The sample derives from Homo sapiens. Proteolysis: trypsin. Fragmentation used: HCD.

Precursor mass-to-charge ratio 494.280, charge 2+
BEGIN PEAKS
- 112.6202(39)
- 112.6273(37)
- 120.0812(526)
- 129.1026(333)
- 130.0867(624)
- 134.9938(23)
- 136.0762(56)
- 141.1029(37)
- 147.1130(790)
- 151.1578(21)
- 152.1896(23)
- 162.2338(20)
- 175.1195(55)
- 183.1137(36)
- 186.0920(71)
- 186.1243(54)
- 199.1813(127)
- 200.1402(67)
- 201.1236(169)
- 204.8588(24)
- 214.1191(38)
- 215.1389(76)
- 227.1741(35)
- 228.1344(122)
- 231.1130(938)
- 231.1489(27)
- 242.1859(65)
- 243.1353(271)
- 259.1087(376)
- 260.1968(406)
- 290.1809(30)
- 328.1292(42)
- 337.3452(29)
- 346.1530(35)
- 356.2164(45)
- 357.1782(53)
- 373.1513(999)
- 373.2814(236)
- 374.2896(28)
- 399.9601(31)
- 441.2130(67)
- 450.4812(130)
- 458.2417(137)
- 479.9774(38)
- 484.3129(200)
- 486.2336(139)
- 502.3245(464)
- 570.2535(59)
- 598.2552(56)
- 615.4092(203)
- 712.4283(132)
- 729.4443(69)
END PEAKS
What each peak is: y1 147.1130; y2 260.1968; y3 373.2814; y4 502.3245; y5 615.4092; y6 729.4443; b2 259.1087; b3 373.1513; b4 486.2336; y1-H2O 129.1026; y1-NH3 130.0867; y2-H2O 242.1859; y4-H2O 484.3129; y6-NH3 712.4283; b5-NH3 598.2552; a2 231.1130; a4 458.2417; internal II-CO 199.1813; internal NL-CO 200.1402; internal LE-CO 215.1389; internal II 227.1741; internal NL 228.1344; internal LE 243.1353; internal LEI 356.2164; internal NLE 357.1782; imm F 120.0812
Candidate peptides:
- (-17.03)-QFNLEIIK (0.99)
PTMs: cyclisation to pyroglutamate on the N-terminus | Monoisotopic mass: 986.5437 Da | Protein: Protein furry homolog-like (FRYL, O94915) | Location: 2221-2228 | Species: Homo sapiens | Precursor neutral mass: 986.545 Da